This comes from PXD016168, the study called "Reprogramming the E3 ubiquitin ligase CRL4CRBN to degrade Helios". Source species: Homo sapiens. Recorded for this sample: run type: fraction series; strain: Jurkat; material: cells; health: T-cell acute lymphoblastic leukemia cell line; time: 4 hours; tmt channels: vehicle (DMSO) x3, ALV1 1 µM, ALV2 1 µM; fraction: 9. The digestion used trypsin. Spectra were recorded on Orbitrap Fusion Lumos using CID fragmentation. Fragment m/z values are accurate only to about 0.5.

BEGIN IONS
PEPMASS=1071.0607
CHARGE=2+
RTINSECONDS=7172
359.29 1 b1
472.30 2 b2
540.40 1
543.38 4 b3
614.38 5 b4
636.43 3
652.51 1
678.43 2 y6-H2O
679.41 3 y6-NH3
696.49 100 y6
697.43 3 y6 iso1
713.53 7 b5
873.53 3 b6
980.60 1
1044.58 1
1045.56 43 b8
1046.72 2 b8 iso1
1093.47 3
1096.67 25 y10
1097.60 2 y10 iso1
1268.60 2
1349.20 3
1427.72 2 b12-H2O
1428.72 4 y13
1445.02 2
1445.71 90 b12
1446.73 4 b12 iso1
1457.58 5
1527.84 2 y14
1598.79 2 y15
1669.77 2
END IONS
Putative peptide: (tmt)-ELAAVC(cam)GDPSTDPPLLTR (highly likely, 90%)
Modified residues: a TMT 6/10/11-plex tag on the N-terminus and carbamidomethylation on C6 | Bond coverage: 8 of 17 | Source protein: 5-taurinomethyluridine-[tRNA] synthase subunit GTPB3, mitochondrial (GTPBP3, Q969Y2) | Residues: 414-431 | Protein's organism: Homo sapiens | Residues the ladder does not order: G7-D8, P9-D12, P13-R18